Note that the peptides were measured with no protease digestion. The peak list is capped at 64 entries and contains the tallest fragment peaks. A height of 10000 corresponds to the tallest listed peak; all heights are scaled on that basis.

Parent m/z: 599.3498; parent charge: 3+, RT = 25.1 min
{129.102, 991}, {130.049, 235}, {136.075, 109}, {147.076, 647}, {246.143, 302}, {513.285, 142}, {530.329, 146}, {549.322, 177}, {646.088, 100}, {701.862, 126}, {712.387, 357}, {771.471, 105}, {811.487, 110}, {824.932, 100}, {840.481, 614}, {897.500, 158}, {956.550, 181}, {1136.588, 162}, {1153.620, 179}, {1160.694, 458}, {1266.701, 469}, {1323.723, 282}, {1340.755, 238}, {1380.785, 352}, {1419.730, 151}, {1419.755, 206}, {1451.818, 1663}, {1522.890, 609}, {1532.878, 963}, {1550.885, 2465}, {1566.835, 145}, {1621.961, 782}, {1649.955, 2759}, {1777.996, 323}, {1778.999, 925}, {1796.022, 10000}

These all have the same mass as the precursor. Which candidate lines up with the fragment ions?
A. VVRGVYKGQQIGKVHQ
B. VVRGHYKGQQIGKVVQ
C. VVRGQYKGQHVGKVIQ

Option B, VVRGHYKGQQIGKVVQ. Matched b and y ions by option: 2 for A, 16 for B and 3 for C.

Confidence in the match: secure
Fragment annotation: y1-17 at 130.049, imm Y at 136.075, y1 at 147.076, y2 at 246.143, b9^2 at 513.285, y5 at 530.329, b5 at 549.322, b6 at 712.387, y7 at 771.471, b7 at 840.481, b8 at 897.500, y9 at 956.550, b10-17 at 1136.588, b10 at 1153.620, b11 at 1266.701, b12 at 1323.723, b13 at 1451.818, a14 at 1522.890, b14-18 at 1532.878, b14 at 1550.885, a15 at 1621.961, b15 at 1649.955, prec at 1796.022